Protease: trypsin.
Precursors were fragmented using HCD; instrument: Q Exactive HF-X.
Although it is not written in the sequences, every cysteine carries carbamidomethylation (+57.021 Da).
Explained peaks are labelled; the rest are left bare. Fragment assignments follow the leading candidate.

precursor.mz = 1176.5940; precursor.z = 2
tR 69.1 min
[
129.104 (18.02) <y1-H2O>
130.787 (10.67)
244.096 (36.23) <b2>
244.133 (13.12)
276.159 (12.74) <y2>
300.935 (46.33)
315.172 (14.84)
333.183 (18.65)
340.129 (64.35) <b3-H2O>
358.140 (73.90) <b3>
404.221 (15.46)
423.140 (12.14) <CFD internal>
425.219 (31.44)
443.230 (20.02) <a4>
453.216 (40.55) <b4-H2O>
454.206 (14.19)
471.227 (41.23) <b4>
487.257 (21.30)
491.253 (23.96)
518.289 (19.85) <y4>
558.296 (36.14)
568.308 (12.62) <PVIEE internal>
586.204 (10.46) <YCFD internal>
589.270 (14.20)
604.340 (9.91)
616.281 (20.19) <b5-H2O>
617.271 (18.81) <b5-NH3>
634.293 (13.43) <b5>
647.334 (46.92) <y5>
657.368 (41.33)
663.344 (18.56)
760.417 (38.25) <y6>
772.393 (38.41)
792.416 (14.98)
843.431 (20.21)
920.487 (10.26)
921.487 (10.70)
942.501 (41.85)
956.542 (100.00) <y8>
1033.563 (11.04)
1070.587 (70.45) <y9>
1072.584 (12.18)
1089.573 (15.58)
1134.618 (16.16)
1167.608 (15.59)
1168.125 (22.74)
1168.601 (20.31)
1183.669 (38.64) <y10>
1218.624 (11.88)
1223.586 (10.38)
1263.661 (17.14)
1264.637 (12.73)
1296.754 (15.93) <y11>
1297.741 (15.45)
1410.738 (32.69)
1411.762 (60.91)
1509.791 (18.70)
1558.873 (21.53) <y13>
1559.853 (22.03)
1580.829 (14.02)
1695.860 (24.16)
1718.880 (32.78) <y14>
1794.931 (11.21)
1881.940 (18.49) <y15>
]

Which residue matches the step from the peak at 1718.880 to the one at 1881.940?
The gap equals 163.060 and corresponds to tyrosine (Y), which has a residue mass of 163.063.

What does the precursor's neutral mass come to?
M = (m/z − 1.00728) × 2 = 2351.173 Da.

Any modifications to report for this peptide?
Negative.

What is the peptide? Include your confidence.
ENNLYCFDLLNPVIEEIEK
Assignment confidence: confident
Next best: n/a
Looks chimeric with: KDATAAVDAVFETIQSTLSAGEK, charge 2, m/z 1176.62; its peaks: 244.133 is b2 | 315.172 is b3 | 333.183 is y3 | 404.221 is y4 | 487.257 is b5 | 491.253 is y5 | 558.296 is b6 | 604.340 is y6 | 657.368 is b7 | 772.393 is b8 | 792.416 is y8 | 843.431 is b9 | 942.501 is b10 | 1033.563 is y10 | 1089.573 is b11 | 1134.618 is y11 | 1218.624 is b12 | 1263.661 is y12 | 1410.738 is y13 | 1509.791 is y14 | 1580.829 is y15 | 1695.860 is y16 | 1794.931 is y17